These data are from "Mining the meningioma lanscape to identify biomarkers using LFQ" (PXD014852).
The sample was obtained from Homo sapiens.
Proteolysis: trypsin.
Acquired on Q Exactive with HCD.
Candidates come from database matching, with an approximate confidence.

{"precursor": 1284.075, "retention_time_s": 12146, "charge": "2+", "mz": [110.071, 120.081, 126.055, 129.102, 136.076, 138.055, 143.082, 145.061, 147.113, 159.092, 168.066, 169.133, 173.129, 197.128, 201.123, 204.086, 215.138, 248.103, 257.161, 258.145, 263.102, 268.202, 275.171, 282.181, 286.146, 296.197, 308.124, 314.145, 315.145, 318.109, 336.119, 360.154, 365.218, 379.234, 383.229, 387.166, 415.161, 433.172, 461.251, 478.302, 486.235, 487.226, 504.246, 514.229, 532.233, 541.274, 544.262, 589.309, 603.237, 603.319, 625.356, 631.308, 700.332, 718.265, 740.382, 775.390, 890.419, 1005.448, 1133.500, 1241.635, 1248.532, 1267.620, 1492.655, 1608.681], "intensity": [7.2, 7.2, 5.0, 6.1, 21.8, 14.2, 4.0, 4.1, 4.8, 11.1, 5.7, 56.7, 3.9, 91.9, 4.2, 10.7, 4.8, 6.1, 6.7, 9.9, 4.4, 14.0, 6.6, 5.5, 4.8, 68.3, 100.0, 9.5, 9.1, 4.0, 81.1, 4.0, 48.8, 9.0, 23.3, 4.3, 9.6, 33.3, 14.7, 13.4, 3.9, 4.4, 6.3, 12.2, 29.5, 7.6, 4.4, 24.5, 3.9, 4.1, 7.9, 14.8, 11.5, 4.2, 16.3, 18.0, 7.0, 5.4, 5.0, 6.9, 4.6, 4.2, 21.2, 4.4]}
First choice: [+57.0215]-DYPVVSIEDPFDQDDWGAWQK 65%
Observed mass: 2566.135 Da
Ions assigned:
mz,ion
120.081,Imm-F
129.102,y1-H2O
136.076,Imm-Y
145.061,a1
147.113,y1
159.092,Imm-W
169.133,internal-PV-CO
173.129,internal-SI-CO
197.128,internal-PV
201.123,internal-SI
257.161,y2-H2O
258.145,y2-NH3
263.102,internal-FD
275.171,y2
296.197,internal-PVV
308.124,a2
315.145,internal-WQ
318.109,b2-H2O
336.119,b2
360.154,internal-DPF
383.229,internal-PVVS
415.161,b3-H2O
433.172,b3
461.251,y3
514.229,b4-H2O
589.309,y5
603.237,internal-PFDQD
625.356,internal-PVVSIE
631.308,b5
700.332,b6-H2O
718.265,internal-PFDQDD
775.390,y6
890.419,y7
1005.448,y8
1133.500,y9
1248.532,y10
1492.655,y12